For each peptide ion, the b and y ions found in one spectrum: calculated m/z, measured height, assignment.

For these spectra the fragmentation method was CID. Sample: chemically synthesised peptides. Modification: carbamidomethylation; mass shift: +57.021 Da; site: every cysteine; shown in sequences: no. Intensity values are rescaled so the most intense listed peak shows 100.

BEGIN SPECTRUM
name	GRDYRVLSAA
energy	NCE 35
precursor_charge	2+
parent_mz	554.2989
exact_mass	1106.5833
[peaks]
214.130; I=9 <b2>
248.124; I=3 <y3>
308.692; I=3 <y6²⁺>
324.664; I=18 <b5²⁺>
329.157; I=52 <b3>
361.208; I=2 <y4>
374.198; I=11 <b6²⁺>
390.224; I=3 <y7²⁺>
430.741; I=14 <b7²⁺>
447.738; I=2 <y8²⁺>
460.277; I=10 <y5>
474.257; I=16 <b8²⁺>
492.220; I=11 <b4>
509.775; I=31 <b9²⁺>
525.788; I=52 <y9²⁺>
616.378; I=3 <y6>
648.321; I=5 <b5>
779.441; I=100 <y7>
860.474; I=2 <b7>
894.468; I=26 <y8>
END SPECTRUM

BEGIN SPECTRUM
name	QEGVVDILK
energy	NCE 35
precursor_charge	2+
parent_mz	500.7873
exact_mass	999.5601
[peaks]
147.113; I=1 <y1>
258.108; I=4 <b2>
260.197; I=3 <y2>
372.237; I=2 <y7²⁺>
373.281; I=7 <y3>
414.198; I=2 <b4>
488.308; I=28 <y4>
587.376; I=100 <y5>
628.294; I=1 <b6>
686.445; I=2 <y6>
743.466; I=19 <y7>
END SPECTRUM

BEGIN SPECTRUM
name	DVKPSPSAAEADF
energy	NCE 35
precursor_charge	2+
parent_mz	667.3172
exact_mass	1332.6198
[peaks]
215.103; I=8 <b2>
281.113; I=16 <y2>
343.198; I=14 <b3>
352.150; I=8 <y3>
356.187; I=2 <b7²⁺>
427.224; I=5 <b9²⁺>
440.250; I=5 <b4>
481.193; I=13 <y4>
491.746; I=17 <b10²⁺>
527.282; I=23 <b5>
552.230; I=17 <y5>
560.269; I=37 <y11²⁺>
584.778; I=56 <b12²⁺>
609.804; I=32 <y12²⁺>
623.267; I=16 <y6>
624.335; I=7 <b6>
710.299; I=1 <y7>
711.367; I=12 <b7>
782.404; I=26 <b8>
807.352; I=20 <y8>
853.441; I=32 <b9>
894.384; I=7 <y9>
982.484; I=29 <b10>
991.437; I=100 <y10>
1053.521; I=33 <b11>
1119.532; I=24 <y11>
1168.548; I=14 <b12>
END SPECTRUM

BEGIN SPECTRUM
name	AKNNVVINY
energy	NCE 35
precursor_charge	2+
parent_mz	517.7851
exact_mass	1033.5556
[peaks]
182.081; I=16 <y1>
200.139; I=3 <b2>
296.124; I=71 <y2>
314.182; I=1 <b3>
370.227; I=4 <b7²⁺>
409.208; I=59 <y3>
427.248; I=22 <b8²⁺>
428.225; I=4 <b4>
508.277; I=93 <y4>
527.294; I=43 <b5>
607.345; I=3 <y5>
626.362; I=75 <b6>
721.388; I=2 <y6>
739.446; I=100 <b7>
835.431; I=7 <y7>
853.489; I=36 <b8>
END SPECTRUM

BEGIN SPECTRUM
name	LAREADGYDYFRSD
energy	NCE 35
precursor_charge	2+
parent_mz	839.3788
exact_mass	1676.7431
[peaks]
341.230; I=1 <b3>
470.272; I=3 <b4>
483.204; I=2 <y7²⁺>
524.246; I=2 <y4>
541.309; I=3 <b5>
577.759; I=2 <b10²⁺>
656.336; I=100 <b6>
669.268; I=2 <y11²⁺>
687.310; I=61 <y5>
713.358; I=2 <b7>
729.344; I=15 <b12²⁺>
747.318; I=3 <y12²⁺>
772.860; I=15 <b13²⁺>
782.837; I=5 <y13²⁺>
802.337; I=7 <y6>
876.421; I=3 <b8>
965.400; I=1 <y7>
991.448; I=57 <b9>
1022.421; I=91 <y8>
1137.448; I=5 <y9>
1154.511; I=5 <b10>
1208.485; I=3 <y10>
1301.580; I=3 <b11>
1337.528; I=4 <y11>
END SPECTRUM

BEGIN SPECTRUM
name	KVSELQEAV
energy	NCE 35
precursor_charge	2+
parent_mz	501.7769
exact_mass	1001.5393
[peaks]
189.123; I=12 <y2>
228.171; I=5 <b2>
315.203; I=5 <b3>
318.166; I=13 <y3>
343.198; I=2 <b6²⁺>
407.719; I=20 <b7²⁺>
443.237; I=100 <b8²⁺>
444.245; I=16 <b4>
446.225; I=19 <y4>
557.329; I=36 <b5>
559.309; I=11 <y5>
685.388; I=36 <b6>
688.351; I=4 <y6>
775.383; I=7 <y7>
814.430; I=38 <b7>
885.468; I=62 <b8>
END SPECTRUM